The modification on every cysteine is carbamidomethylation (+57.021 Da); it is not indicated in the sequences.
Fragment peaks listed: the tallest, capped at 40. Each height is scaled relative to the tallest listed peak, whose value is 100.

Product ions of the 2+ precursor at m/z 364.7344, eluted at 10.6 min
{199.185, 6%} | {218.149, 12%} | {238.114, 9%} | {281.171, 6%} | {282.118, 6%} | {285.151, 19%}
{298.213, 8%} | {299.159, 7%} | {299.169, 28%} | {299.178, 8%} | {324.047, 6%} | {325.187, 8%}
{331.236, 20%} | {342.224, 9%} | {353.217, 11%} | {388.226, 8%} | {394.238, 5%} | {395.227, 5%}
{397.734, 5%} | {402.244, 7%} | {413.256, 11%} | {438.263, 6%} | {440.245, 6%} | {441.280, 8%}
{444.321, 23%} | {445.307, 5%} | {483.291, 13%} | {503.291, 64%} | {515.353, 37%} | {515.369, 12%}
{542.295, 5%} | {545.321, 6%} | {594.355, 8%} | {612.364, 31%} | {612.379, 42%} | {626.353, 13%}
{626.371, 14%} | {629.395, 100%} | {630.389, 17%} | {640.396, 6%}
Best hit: VNALIAK
Confidence: 0.98
Mods: none | Elemental formula: C33H61N9O9 | Error: -6.8 ppm | Explained intensity: 47% | Bond coverage: 5 of 6 | Order not shown by the fragments: A6-K7
Fragment matches:
| m/z | ion |
|---|---|
| 218.149 | y2 |
| 285.151 | b3 |
| 298.213 | internal-ALI |
| 299.169 | internal-NAL |
| 331.236 | y3 |
| 444.321 | y4 |
| 515.353 | y5 |
| 612.379 | y6-NH3 |
| 629.395 | y6 |

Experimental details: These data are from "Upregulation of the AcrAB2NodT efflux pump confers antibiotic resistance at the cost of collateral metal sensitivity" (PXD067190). Species sampled: Caulobacter vibrioides. Sample details: material: whole cells (total protein fraction). Enzyme: trypsin. Analysis was carried out on timsTOF Pro.